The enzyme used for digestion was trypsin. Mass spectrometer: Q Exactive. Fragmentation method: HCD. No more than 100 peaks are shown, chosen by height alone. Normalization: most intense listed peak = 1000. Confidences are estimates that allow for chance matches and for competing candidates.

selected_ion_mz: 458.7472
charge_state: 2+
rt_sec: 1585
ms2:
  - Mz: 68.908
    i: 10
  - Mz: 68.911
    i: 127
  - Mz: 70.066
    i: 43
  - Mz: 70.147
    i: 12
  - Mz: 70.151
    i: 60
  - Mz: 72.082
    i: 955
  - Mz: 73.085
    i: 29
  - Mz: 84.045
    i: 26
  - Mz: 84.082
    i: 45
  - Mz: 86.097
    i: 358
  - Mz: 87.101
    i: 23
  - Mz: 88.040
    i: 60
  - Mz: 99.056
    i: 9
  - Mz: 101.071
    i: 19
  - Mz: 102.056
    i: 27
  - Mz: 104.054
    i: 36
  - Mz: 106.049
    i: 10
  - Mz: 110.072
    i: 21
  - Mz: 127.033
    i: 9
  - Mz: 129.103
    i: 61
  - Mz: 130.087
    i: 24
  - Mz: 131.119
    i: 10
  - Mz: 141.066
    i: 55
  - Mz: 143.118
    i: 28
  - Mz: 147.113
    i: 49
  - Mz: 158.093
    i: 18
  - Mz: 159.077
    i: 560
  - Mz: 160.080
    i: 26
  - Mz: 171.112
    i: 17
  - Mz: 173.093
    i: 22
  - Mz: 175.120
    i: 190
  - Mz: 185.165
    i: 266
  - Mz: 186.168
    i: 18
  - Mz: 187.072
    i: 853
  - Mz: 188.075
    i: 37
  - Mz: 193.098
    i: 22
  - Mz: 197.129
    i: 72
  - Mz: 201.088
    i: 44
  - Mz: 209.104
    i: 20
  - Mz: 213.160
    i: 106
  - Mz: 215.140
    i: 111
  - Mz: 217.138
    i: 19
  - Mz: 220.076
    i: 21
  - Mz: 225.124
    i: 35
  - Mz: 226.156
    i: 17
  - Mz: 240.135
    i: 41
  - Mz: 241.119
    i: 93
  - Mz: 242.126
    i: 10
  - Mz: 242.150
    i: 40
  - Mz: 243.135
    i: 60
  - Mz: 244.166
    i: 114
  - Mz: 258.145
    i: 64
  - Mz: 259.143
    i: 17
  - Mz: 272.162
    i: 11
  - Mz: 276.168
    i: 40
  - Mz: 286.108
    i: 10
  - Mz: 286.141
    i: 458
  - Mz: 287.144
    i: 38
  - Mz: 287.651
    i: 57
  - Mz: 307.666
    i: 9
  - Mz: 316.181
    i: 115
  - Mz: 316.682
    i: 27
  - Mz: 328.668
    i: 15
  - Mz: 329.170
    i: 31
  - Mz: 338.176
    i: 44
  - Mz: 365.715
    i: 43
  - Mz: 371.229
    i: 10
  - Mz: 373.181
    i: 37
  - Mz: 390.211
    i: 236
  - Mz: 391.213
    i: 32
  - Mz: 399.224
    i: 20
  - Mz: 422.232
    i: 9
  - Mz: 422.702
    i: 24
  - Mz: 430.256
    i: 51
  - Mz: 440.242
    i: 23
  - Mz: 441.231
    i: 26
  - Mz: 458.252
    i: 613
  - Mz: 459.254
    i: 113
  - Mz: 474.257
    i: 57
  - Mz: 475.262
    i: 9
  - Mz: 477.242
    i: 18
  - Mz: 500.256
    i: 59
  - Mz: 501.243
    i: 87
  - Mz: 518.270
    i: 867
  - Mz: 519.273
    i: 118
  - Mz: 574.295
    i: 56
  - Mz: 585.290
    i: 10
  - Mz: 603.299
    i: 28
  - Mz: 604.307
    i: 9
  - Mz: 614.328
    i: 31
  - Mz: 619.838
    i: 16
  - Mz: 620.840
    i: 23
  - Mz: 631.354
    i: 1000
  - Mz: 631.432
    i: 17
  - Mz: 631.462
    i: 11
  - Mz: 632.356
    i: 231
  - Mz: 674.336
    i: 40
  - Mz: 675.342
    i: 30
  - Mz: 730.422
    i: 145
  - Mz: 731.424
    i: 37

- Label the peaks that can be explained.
  y1 +R 175.120, y2 +T 276.168, y3 +N 390.211, y4 +Q 518.270, y5 +I 631.354, y5++ 316.181, y6 +V 730.422, y6++ 365.715, b2 +DA 187.072, b3 +V 286.141, b4 +I 399.224, y1-NH3 158.093, y2-NH3 259.143, y3-NH3 373.181, y4-H2O 500.256, y4-NH3 501.243, y5-NH3 614.328, y5-NH3++ 307.666, a1 88.040, a2 159.077, a3 258.145, a4 371.229, int AV-CO 143.118, int AV 171.112, int VI-CO 185.165, int VI 213.160, int IQ 242.150, imm. V 72.082, imm. Q-NH3 84.045, imm. L/I 86.097, imm. Q 101.071, imm. V isotope 73.085, imm. L/I isotope 87.101, a2 isotope 160.080, int VI-CO isotope 186.168, b2 isotope 188.075, b3 isotope 287.144, y5++ isotope 316.682, y3 isotope 391.213, y4 isotope 519.273, y5 isotope 632.356, y6 isotope 731.424

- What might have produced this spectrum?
  DAVIQNTR
Estimated confidence: firm
Alternatives: none close

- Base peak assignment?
  m/z 631.354 corresponds to y5, i.e. the last 5 residues (IQNTR), charge 1+.

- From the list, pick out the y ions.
  y1, y2, y3, y4, y5 and y6.

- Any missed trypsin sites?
  Count: 0.

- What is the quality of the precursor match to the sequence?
  Error +2.7 ppm vs. calculated m/z 458.7460.